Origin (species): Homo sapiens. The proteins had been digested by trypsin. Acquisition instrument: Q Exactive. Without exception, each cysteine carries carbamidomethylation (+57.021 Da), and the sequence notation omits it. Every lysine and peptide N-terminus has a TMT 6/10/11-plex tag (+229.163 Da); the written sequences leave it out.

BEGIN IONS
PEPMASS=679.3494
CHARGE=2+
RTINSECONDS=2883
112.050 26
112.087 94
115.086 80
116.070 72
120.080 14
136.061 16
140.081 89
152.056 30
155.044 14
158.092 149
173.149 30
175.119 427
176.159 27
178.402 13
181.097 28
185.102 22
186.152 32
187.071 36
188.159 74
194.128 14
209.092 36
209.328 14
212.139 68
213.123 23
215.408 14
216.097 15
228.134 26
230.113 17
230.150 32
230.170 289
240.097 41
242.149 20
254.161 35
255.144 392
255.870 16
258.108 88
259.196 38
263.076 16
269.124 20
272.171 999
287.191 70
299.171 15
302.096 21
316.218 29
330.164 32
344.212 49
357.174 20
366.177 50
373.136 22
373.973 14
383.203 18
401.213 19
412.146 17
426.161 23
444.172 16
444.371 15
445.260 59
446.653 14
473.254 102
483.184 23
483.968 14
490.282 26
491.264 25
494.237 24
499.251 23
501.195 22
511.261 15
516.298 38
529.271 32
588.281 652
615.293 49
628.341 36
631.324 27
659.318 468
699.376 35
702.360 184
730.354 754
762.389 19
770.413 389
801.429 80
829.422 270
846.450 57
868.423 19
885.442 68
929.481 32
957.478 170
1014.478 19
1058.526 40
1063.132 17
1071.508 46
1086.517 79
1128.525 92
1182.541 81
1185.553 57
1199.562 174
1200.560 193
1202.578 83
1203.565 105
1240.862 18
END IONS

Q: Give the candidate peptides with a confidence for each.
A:
1. GGEDAAVQEPR (near certain)

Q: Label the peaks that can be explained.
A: Imm-R-NH3 at 112.087, y1-NH3 at 158.092, y1 at 175.119, GE internal at 187.071, VQ internal at 228.134, QE-CO internal at 230.113, whole tag at 230.170, QE-H2O internal at 240.097, AAV internal at 242.149, y2-H2O at 254.161, y2-NH3 at 255.144, QE internal at 258.108, a1 at 259.196, y2 at 272.171, b1 at 287.191, AVQ internal at 299.171, GED internal at 302.096, a2 at 316.218, b2 at 344.212, VQE internal at 357.174, GEDA internal at 373.136, y3-H2O at 383.203, y3 at 401.213, a3 at 445.260, b3 at 473.254, y4-H2O at 511.261, y4 at 529.271, b4 at 588.281, y5 at 628.341, a5 at 631.324, b5 at 659.318, y6 at 699.376, a6 at 702.360, b6 at 730.354, y7 at 770.413, a7 at 801.429, b7 at 829.422, y8 at 885.442, a8 at 929.481, b8 at 957.478, y9 at 1014.478, a9 at 1058.526, y10 at 1071.508, b9 at 1086.517

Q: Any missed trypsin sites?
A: No, none.

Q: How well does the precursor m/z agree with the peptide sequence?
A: With a calculated m/z of 679.3491, the error comes to +0.4 ppm.